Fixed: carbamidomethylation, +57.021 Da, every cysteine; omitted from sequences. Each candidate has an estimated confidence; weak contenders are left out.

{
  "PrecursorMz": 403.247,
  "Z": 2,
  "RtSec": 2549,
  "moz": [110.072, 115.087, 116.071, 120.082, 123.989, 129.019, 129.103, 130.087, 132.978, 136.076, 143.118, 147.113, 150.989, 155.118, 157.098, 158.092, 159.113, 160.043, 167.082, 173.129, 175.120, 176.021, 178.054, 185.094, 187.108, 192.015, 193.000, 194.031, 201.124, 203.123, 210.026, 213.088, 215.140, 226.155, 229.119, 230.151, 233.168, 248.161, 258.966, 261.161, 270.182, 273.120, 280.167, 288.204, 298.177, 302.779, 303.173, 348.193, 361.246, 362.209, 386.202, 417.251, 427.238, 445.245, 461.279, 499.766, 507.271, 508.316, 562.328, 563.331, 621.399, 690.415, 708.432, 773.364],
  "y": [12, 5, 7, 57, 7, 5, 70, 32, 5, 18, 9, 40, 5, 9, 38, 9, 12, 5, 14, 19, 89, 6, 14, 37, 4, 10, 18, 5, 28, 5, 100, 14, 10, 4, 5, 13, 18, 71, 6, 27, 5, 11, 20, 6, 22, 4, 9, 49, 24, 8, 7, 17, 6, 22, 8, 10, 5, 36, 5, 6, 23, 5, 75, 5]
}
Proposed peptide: PSIFITK - very high, 99%
Formula: C39H64N8O10; Explained intensity: 63%; Bonds covered: 6 of 6; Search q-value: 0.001; Precursor neutral mass: 804.479 Da; Termini: one end was not made by the enzyme; Residues whose order the peaks leave open: none
Identified fragments:
ion	m/z
y1	147.113
y2	248.161
y3	361.246
y4	508.316
y5	621.399
y6	708.432
b2	185.094
b3	298.177
b4	445.245
y1-H2O	129.103
y1-NH3	130.087
y2-H2O	230.151
y6-H2O	690.415
b2-H2O	167.082
b3-H2O	280.167
b4-H2O	427.238
a2	157.098
a3	270.182
a4	417.251
int. SI-CO	173.129
int. SI	201.124
int. IT	215.140
int. IF-CO	233.168
int. IF	261.161
int. SIF	348.193
int. FIT	362.209
int. SIFI	461.279
imm(F)	120.082

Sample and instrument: The study covers Mus musculus and Rattus norvegicus. Digestion of the proteins employed trypsin. The technique used to fragment the peptides was HCD.